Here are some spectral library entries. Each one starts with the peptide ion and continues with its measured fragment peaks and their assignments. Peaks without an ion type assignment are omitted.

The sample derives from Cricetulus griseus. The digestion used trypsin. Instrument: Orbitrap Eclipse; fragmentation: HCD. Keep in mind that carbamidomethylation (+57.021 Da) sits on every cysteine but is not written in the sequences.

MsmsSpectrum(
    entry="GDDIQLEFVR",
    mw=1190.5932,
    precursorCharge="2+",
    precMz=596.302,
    mz=[145.061,173.056,175.119,201.122,215.139,229.117,242.149,243.133,270.072,274.188,288.082,373.172,387.218,401.167,421.255,550.297,663.380,773.426,774.413,791.439,904.522,1019.540],
    intensity=[55,165,238,176,150,101,84,71,78,49,604,159,93,112,241,391,776,142,182,999,90,74],
    label=["a2","b2","y1","DI-CO internal","LE-CO internal","DI internal","IQ internal","LE internal","b3-H2O","y2","b3","a4","y6-H2O²⁺","b4","y3","y4","y5","y6-H2O","y6-NH3","y6","y7","y8"]
)
Confidence in the match: near certain, 99%

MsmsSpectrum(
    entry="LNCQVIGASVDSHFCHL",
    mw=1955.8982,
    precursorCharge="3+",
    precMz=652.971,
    mz=[211.108,228.133,269.160,388.165,615.271,671.812,721.346,800.359,915.382,1014.439,1101.485,1229.526,1342.626],
    intensity=[275,780,267,645,975,711,382,297,557,266,432,999,416],
    label=["b2-NH3","b2","y2","b3","y11²⁺","y12²⁺","y13²⁺","y6","y7","y8","y9","y11","y12"]
)
Confidence in the match: near certain, 99%

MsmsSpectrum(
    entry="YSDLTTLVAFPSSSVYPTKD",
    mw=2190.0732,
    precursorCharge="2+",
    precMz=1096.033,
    mz=[262.138,327.202,366.129,460.240,580.262,623.303,776.387,1080.522,1227.590,1298.617,1397.696,1611.832,1712.889],
    intensity=[110,172,288,572,135,472,179,999,754,947,775,165,236],
    label=["y2","PTK internal","b3","y4","b5","y5","b7-H2O","y10","y11","y12","y13","y15","y16"]
)
Confidence in the match: near certain, 99%

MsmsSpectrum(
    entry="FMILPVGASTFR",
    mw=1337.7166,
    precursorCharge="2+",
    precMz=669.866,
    mz=[169.133,175.120,197.129,199.180,211.145,227.175,245.131,251.121,279.116,392.199,417.726,474.271,638.325,737.394,817.419,834.444,947.526,1060.616],
    intensity=[61,40,68,49,33,44,44,225,546,242,130,40,115,58,29,999,167,110],
    label=["PV-CO internal","y1","PV internal","IL-CO internal","LP internal","IL internal","MI internal","a2","b2","b3","y8²⁺","y9²⁺","y6","y7","y8-NH3","y8","y9","y10"]
)
Confidence in the match: near certain, 99%